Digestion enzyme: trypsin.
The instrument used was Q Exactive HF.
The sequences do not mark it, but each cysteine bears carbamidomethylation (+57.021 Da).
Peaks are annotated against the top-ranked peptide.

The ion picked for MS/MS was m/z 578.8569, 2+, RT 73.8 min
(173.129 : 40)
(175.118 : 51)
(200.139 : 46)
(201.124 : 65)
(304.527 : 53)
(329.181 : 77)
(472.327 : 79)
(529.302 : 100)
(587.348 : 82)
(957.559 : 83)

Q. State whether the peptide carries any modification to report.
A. Negative.

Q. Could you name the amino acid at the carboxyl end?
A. R (arginine).

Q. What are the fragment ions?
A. {"y1 +R": 175.118, "y4 +LLA": 472.327, "y5 +D": 587.348, "y8 +EIK": 957.559, "b2 +AK": 200.139, "b3 +E": 329.181}

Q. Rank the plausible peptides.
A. AKEIKDLLAR (prob. 98%)